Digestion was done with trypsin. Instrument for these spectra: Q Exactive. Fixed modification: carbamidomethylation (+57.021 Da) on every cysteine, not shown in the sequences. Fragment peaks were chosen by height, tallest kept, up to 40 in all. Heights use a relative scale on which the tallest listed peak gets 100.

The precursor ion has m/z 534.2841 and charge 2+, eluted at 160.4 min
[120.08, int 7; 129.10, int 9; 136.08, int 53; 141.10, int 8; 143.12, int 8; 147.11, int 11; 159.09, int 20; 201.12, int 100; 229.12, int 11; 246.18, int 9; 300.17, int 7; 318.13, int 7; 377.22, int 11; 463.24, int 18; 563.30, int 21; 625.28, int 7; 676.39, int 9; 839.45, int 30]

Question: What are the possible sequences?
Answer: DLYLWMVK [99%]

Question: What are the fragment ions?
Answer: 147.11: y1, 246.18: y2, 377.22: y3, 563.30: y4, 676.39: y5, 839.45: y6, 229.12: b2, 129.10: y1-H2O, 201.12: a2, 300.17: LW internal, 318.13: WM internal, 463.24: YLW internal, 136.08: immonium Y, 159.09: immonium W

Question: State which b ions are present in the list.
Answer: b2.

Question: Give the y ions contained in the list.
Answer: y1, y2, y3, y4, y5 and y6.

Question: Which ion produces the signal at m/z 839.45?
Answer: Ion y6 is the peak at m/z 839.45: the last 6 residues (YLWMVK), charge 1+.